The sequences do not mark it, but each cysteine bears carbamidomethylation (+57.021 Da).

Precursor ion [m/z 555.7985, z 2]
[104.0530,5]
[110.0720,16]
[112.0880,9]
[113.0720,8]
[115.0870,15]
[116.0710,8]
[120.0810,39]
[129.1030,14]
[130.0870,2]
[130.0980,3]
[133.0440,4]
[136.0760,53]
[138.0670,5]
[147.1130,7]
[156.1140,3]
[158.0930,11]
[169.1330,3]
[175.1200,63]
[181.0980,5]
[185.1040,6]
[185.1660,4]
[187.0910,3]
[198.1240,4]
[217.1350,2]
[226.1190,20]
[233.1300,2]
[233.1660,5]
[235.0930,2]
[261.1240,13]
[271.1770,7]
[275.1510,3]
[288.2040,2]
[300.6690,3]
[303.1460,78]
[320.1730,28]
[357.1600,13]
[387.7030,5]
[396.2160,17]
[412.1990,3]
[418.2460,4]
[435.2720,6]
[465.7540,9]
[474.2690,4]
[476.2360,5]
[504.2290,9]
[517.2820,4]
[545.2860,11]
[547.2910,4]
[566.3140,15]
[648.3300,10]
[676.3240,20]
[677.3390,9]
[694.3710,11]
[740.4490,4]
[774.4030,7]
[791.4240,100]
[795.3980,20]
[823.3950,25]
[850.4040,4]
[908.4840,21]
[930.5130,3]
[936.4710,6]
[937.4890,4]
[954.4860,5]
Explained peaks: [(104.0530, "immonium M"), (112.0880, "immonium R-NH3"), (120.0810, "immonium F"), (136.0760, "immonium Y"), (158.0930, "y1-NH3"), (175.1200, "y1"), (198.1240, "int(PQ-CO)"), (226.1190, "int(PQ)"), (271.1770, "y2-NH3"), (275.1510, "y4-NH3++"), (288.2040, "y2"), (303.1460, "b2-NH3"), (320.1730, "b2"), (357.1600, "int(PQM)"), (387.7030, "y6-NH3++"), (396.2160, "y6++"), (412.1990, "b6++"), (418.2460, "y3-NH3"), (435.2720, "y3"), (465.7540, "y7-NH3++"), (474.2690, "y7++"), (504.2290, "int(PQMF)"), (545.2860, "b4"), (547.2910, "parent-NH3++"), (566.3140, "y4"), (648.3300, "a5"), (676.3240, "b5"), (677.3390, "y5-NH3"), (694.3710, "y5"), (774.4030, "y6-NH3"), (791.4240, "y6"), (795.3980, "a6"), (823.3950, "b6"), (908.4840, "a7"), (936.4710, "b7")]
Interpretation: YRPQMFIR
Estimated confidence: 99%
Elemental formula: C51H79N15O11S
Bond coverage: 7 of 7
Species: Neurospora crassa
Precursor neutral mass: 1109.582 Da
Order not shown by the fragments: none

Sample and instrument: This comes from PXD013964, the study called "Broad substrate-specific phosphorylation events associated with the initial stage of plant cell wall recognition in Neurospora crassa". Sample: Neurospora crassa. Experimental condition: strain: FGSC 2489; genotype: wild type; medium: Vogel's salts, pre-grown on 2% sucrose; treatment: cellobiose; dose: 0.5%; time: 2 minute. The digest was prepared with trypsin. Spectra from Q Exactive.